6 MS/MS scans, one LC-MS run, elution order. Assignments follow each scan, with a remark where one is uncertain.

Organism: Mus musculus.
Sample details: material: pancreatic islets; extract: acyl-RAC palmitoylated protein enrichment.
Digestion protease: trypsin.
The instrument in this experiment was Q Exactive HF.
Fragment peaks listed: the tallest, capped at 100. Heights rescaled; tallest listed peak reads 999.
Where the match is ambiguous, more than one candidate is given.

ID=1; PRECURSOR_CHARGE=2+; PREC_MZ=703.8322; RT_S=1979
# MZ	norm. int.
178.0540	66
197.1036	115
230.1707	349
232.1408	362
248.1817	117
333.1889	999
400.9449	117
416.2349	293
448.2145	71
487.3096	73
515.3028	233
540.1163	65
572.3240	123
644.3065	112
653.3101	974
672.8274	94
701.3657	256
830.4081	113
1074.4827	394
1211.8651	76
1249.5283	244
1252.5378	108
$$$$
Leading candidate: (tmt)-GEVGEEEDGRT
Reliability: confident, 99%
Other candidates: nothing close
Modifications: a TMT 6/10/11-plex tag on the N-terminus; Calculated mass: 1405.6524 Da; Protein match: Cholecystokinin receptor type A (Cckar, O08786)
Ion assignments:
230.1707: tag ion
333.1889: y3+
416.2349: b2+
448.2145: y4+
487.3096: a3+
515.3028: b3+
572.3240: b4+
644.3065: b10++
701.3657: b5+
830.4081: b6+
1074.4827: b8+

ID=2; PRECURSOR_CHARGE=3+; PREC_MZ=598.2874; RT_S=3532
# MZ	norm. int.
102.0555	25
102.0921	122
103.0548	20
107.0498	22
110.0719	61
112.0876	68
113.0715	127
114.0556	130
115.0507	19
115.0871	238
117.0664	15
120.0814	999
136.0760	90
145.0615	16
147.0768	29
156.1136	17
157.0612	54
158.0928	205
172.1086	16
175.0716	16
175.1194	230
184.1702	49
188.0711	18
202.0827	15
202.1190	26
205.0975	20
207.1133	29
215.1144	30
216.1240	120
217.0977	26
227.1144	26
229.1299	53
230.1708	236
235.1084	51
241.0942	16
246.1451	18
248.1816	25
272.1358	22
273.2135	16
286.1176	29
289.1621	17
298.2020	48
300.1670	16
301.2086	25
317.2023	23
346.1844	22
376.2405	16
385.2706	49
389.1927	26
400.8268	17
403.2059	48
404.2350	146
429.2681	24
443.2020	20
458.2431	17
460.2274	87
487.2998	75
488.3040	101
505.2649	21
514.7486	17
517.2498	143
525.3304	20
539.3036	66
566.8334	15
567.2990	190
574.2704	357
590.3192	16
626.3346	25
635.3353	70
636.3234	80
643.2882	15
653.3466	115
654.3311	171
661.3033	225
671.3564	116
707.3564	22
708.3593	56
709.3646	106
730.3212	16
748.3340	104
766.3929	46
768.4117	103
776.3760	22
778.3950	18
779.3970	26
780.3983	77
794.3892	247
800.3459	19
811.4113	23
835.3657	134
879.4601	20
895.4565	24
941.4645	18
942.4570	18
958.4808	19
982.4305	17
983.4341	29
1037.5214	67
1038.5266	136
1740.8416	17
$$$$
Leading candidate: (tmt)-SSYSRFSSSGGGGGGGR isolated at M+1
Reliability: probable, 90%
Other candidates: nothing close
Modifications: a TMT 6/10/11-plex tag on the N-terminus; Calculated mass: 1790.8499 Da; Protein match: Keratin, type I cytoskeletal 9 (KRT9, P35527)
Ion assignments:
112.0876: imm(R-NH3)
115.0507: int(GG)
117.0664: int(SG-CO)
120.0814: imm(F)
136.0760: imm(Y)
145.0615: int(SG)
147.0768: int(SS-CO)
157.0612: int(SS-H2O)
158.0928: y1-NH3+
175.0716: int(SS)
175.1194: y1+
202.0827: int(SGG)
207.1133: int(FS-CO)
215.1144: y2-NH3+
217.0977: int(FS-H2O)
230.1708: tag ion
235.1084: int(FS)
272.1358: y3-NH3+
289.1621: y3+
317.2023: b1+
346.1844: y4+
376.2405: a2+
403.2059: y5+
404.2350: b2+
443.2020: y6-NH3+
460.2274: y6+
517.2498: y7+
539.3036: a3+
567.2990: b3+
574.2704: y8+
626.3346: a4+
636.3234: b4-H2O+
643.2882: y9-H2O+
654.3311: b4+
661.3033: y9+
730.3212: y10-H2O+
748.3340: y10+
835.3657: y11+
982.4305: y12+
983.4341: y12+ M+1

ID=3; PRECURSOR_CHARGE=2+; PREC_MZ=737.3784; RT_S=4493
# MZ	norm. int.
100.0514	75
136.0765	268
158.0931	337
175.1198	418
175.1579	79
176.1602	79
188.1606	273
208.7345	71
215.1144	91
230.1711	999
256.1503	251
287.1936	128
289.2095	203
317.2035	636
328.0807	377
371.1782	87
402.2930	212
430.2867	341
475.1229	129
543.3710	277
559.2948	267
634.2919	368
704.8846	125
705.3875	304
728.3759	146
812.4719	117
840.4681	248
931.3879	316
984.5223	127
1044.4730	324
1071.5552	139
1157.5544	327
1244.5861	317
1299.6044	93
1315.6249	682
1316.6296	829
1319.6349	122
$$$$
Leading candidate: (tmt)-SLLE(-h2o)GEGSSGGGGR
Reliability: possible, 45%
Other candidates: (tmt)-SLLEGE(-h2o)GSSGGGGR, possible, 45%
Positional isomers that this scan does not fully resolve.
Protein match: Keratin, type I cytoskeletal 10 (KRT10, P13645)
Ion assignments for the leading candidate:
158.0931: y1-NH3+
175.1198: y1+
215.1144: y2-NH3+
230.1711: tag ion
289.2095: a1+
317.2035: b1+
402.2930: a2+
430.2867: b2+
543.3710: b3+
634.2919: y8+
728.3759: precursor-H2O++
812.4719: a6+
840.4681: b6+
931.3879: y11+
984.5223: b8+
1044.4730: y12+
1071.5552: b9+
1157.5544: y13+

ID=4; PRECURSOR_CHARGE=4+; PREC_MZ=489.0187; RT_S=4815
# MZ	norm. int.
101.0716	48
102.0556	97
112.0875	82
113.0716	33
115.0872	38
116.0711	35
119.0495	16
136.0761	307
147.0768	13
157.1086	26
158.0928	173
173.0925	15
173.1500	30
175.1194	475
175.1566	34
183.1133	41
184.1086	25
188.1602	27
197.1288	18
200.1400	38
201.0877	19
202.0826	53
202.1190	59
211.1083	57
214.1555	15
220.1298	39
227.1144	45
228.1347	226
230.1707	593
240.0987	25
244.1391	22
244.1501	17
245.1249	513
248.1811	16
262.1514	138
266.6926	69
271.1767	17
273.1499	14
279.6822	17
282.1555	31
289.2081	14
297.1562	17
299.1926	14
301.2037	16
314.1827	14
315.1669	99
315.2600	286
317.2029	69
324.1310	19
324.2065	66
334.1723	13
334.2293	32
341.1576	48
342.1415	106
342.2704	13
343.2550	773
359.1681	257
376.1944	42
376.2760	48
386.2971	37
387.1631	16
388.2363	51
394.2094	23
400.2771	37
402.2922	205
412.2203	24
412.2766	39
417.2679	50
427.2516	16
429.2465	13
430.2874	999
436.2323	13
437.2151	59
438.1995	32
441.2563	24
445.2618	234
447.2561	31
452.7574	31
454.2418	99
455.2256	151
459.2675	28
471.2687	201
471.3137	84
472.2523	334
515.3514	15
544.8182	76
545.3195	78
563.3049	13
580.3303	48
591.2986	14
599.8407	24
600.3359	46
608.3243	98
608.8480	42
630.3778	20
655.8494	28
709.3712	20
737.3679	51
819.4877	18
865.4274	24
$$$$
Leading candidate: (tmt)-SQYEQLAEQN(deam)RK(tmt)
Reliability: confident, 98%
Other candidates: nothing close
Modifications: a TMT 6/10/11-plex tag on the N-terminus, deamidation on N10 and a TMT 6/10/11-plex tag on K12; Calculated mass: 1952.0369 Da; Protein match: Keratin, type I cytoskeletal 10 (KRT10, P13645)
Ion assignments:
101.0716: imm(Q)
102.0556: imm(E)
112.0875: imm(R-NH3)
136.0761: imm(Y)
230.1707: tag ion
266.6926: y2++
289.2081: a1+
317.2029: b1+
324.2065: y3++
376.2760: y1+
388.2363: y4++
417.2679: a2+
427.2516: b2-H2O+
445.2618: b2+
452.7574: y5++
515.3514: y2-NH3+
544.8182: y7++
545.3195: y7++ M+1
580.3303: a3+
591.2986: b3-NH3+
599.8407: y8-H2O++
600.3359: y8-NH3++
608.3243: b3+
608.8480: y8++
630.3778: y3-NH3+
709.3712: a4+
737.3679: b4+
865.4274: b5+

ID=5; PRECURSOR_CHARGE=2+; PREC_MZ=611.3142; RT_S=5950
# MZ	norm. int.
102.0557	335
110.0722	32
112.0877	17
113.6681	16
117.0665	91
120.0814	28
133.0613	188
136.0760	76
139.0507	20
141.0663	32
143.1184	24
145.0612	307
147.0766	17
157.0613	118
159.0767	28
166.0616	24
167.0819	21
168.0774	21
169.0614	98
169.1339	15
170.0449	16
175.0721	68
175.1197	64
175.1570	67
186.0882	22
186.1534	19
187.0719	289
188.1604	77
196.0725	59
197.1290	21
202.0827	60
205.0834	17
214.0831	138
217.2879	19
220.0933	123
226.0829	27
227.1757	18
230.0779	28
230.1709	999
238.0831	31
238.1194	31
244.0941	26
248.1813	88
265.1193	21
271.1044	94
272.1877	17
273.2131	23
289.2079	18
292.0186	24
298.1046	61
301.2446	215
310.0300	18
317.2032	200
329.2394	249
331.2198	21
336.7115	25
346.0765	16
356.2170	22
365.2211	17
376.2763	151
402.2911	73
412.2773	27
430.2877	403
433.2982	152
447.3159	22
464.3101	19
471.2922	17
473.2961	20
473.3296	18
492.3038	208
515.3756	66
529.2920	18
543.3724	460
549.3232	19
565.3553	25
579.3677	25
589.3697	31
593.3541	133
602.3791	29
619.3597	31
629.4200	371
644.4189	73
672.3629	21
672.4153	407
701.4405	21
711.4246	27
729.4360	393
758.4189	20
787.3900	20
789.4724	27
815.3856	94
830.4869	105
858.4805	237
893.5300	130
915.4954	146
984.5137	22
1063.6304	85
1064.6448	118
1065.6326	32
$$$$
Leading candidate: (tmt)-SLLEGEGSSGG
Reliability: confident, 99%
Other candidates: nothing close
Modifications: a TMT 6/10/11-plex tag on the N-terminus; Calculated mass: 1220.6088 Da; Protein match: Keratin, type I cytoskeletal 10 (KRT10, P13645)
Ion assignments:
102.0557: imm(E)
133.0613: y2+
202.0827: y3-H2O+
220.0933: y3+
226.0829: int(GEG-H2O)
230.1709: tag ion
244.0941: int(GEG)
289.2079: a1+
317.2032: b1+
356.2170: int(LLE)
402.2911: a2+
412.2773: b2-H2O+
430.2877: b2+
515.3756: a3+
543.3724: b3+
644.4189: a4+
672.4153: b4+
701.4405: a5+
711.4246: b5-H2O+
729.4360: b5+
830.4869: a6+
858.4805: b6+
915.4954: b7+

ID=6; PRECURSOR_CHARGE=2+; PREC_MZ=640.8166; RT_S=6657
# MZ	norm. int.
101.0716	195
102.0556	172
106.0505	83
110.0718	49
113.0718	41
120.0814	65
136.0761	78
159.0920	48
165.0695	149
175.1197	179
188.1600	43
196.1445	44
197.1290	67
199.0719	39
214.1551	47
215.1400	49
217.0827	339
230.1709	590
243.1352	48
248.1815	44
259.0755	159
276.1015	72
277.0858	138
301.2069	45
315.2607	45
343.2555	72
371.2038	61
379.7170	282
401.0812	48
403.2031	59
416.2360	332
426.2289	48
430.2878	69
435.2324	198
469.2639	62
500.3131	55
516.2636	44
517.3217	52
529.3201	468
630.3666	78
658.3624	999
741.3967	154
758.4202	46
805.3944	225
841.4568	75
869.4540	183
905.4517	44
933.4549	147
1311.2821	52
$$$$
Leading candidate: (tmt)-ADLEM(ox)QIES
Reliability: confident, 99%
Other candidates: nothing close
Modifications: a TMT 6/10/11-plex tag on the N-terminus and oxidation on M5; Calculated mass: 1279.6169 Da
Ion assignments:
101.0716: imm(Q)
102.0556: imm(E)
106.0505: y1+
217.0827: y2-H2O+
230.1709: tag ion
301.2069: b1+
416.2360: b2+
529.3201: b3+
630.3666: a4+
658.3624: b4+
741.3967: b5-CH4SO+
805.3944: b5+
869.4540: b6-CH4SO+
933.4549: b6+